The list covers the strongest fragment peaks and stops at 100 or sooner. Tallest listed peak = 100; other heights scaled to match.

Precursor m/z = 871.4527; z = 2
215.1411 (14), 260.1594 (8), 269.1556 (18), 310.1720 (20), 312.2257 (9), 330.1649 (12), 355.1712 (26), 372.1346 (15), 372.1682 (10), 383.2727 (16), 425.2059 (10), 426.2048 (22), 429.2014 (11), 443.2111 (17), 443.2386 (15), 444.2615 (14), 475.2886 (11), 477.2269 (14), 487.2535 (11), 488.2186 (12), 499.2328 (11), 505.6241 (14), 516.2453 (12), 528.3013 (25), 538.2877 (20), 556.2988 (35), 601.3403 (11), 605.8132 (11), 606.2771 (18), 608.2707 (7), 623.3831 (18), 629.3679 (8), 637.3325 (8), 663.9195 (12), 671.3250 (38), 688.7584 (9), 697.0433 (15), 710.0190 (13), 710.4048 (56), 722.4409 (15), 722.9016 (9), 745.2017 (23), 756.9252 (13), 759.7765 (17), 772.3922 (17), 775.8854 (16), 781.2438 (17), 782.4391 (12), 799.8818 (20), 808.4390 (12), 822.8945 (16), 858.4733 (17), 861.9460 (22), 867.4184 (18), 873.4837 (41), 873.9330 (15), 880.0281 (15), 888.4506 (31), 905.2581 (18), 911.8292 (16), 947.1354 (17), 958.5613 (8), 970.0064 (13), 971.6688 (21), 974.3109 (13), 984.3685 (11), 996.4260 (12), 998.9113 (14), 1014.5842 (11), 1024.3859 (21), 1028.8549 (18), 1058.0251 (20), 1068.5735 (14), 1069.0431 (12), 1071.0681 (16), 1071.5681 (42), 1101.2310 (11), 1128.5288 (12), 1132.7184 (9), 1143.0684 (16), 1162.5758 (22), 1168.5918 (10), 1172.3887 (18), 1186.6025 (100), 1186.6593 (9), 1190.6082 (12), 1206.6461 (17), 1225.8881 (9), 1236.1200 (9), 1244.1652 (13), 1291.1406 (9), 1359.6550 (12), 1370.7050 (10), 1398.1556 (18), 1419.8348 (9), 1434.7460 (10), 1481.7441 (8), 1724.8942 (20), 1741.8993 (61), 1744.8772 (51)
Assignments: 310.1720 y2, 623.3831 y4, 710.4048 y5, 1071.5681 y8, 1186.6025 y9, 1370.7050 y11, 443.2111 b4, 556.2988 b5, 671.3250 b6, 1168.5918 y9-H2O, 1481.7441 y12-H2O, 425.2059 b4-H2O, 538.2877 b5-H2O, 867.4184 b8-H2O, 215.1411 a2, 528.3013 a5
Match: ELEALDDVFSK[hydroxyisobutyryl]VYK
Chance of being right: 90%
Also possible: nothing close
Modifications: hydroxyisobutyrylation on K11
Chemical formula: C80H124N16O27
Theoretical neutral mass: 1740.8822 Da
Bonds covered: 7 of 13
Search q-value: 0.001
Taxon: Mus musculus
Order not shown by the fragments: E1-E3, D7-F9, K11-V12, Y13-K14

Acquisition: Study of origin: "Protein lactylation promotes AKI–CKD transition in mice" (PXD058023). Sample: Mus musculus. Sample conditions: material: kidney. The protein sample was treated with trypsin for digestion. Instrument: timsTOF Pro. Where isotope peaks gave a fragment's charge, it was converted to its singly charged m/z.